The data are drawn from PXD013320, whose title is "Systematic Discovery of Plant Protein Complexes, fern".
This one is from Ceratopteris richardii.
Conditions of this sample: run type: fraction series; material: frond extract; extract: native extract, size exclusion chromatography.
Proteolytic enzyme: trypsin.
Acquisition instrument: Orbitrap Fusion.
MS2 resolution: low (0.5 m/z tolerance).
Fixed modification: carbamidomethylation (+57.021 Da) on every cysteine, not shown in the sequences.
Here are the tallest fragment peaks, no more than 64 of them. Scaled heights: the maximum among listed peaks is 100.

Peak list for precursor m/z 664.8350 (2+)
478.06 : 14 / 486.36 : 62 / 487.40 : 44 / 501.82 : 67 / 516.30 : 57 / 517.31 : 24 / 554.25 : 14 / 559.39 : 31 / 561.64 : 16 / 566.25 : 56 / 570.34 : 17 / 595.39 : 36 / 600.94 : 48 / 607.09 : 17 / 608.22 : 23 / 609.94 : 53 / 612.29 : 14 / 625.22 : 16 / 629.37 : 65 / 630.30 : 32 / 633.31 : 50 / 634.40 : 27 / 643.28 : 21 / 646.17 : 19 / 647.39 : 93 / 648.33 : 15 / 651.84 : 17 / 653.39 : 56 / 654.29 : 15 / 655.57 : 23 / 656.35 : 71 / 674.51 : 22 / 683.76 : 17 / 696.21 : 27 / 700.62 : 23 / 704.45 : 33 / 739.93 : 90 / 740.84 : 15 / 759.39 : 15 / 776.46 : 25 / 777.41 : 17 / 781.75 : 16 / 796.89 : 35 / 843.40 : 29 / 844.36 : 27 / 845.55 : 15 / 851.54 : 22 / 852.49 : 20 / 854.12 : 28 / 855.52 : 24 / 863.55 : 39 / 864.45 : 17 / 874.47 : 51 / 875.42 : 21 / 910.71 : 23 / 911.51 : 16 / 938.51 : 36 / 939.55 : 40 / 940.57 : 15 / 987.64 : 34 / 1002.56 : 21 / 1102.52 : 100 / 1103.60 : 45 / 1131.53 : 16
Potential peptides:
1) DAGFSFAFPTIR (90%)
PTMs: none
Precursor error: -0.5 ppm
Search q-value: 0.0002
Source protein: Flavodoxin-like domain-containing protein (KP509_36G044100, A0A8T2QC15)
Position in protein: 512-523
Observed mass: 1327.655 Da
Peak identities: y4+ (486.36), y5+ +F (633.31), y6+ +A (704.45), y7+ +F (851.54), y8+ +S (938.51), b5+ (478.06), b6+ +F (625.22), b7+ +A (696.21), b8+ +F (843.40), y5+ M+1 (634.40)